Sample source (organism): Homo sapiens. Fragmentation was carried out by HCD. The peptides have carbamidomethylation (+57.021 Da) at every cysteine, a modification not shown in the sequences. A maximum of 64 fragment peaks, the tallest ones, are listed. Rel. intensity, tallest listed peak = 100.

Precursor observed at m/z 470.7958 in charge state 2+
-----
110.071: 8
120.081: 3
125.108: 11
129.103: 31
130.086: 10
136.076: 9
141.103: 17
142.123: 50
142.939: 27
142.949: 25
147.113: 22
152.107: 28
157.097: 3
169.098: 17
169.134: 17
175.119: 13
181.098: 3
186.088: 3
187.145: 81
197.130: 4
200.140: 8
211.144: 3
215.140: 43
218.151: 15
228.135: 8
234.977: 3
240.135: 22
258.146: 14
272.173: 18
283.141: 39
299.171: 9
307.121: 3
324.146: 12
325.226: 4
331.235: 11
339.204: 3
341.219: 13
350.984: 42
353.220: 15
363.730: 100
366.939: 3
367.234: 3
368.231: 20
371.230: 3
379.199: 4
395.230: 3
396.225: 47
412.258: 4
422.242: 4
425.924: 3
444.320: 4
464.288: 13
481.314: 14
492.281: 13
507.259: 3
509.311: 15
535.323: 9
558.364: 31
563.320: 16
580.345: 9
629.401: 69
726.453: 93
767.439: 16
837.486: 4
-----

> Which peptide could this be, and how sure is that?
  LTPANLLAK [99%]

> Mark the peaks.
y1 = 147.113, y2 = 218.151, y3 = 331.235, y4 = 444.320, y5 = 558.364, y6 = 629.401, y7 = 726.453, y7++ = 363.730, b2 = 215.140, y1-H2O = 129.103, y1-NH3 = 130.086, y2-H2O = 200.140, b2-H2O = 197.130, a2 = 187.145, int PA-CO = 141.103, int PA = 169.098, int AN = 186.088, int NL = 228.135, int PAN = 283.141, int ANL = 299.171, int NLL = 341.219, int PANL = 396.225, int ANLL = 412.258, int PANLL = 509.311, int PANLLA = 580.345

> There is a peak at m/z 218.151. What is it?
m/z 218.151 corresponds to y2, i.e. the last 2 residues (AK), charge 1+.

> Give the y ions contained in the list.
y1, y2, y3, y4, y5, y6 and y7.

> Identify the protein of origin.
RuvB-like 1 (RUVBL1, Q9Y265), residues 410 to 418.

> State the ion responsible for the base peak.
m/z 363.730: y7++, the last 7 residues (PANLLAK), charge 2+.